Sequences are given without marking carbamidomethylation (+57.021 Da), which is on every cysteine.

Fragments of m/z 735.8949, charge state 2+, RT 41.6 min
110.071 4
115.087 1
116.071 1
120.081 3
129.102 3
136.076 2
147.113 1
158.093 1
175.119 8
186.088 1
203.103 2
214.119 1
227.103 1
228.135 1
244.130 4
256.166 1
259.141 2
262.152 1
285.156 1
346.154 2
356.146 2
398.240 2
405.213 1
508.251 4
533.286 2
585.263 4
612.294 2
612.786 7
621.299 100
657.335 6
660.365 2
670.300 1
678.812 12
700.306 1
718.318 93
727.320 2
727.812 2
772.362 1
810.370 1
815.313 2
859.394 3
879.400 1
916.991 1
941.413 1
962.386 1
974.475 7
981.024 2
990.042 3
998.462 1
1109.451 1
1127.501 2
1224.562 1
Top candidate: LAAAAVPSESLENAK
How sure: 40%
Competing matches: none close
Fragment assignments: {"y1-H2O": 129.102, "y1": 147.113, "b3": 256.166, "b5": 398.240, "y9": 974.475}

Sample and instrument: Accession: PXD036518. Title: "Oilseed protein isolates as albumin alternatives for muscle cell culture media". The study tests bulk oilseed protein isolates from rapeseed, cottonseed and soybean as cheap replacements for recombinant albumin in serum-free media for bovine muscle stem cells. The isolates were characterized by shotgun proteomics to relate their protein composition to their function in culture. Conditions of this sample: organism: Brassica napus; material: rapeseed protein isolate; extract: alkaline extraction, acid precipitation, soluble at pH 7.2, ultrafiltration 3 kDa. The sample was digested using trypsin. The peptide ions were fragmented by HCD; the mass spectrometer was Orbitrap Exploris 480.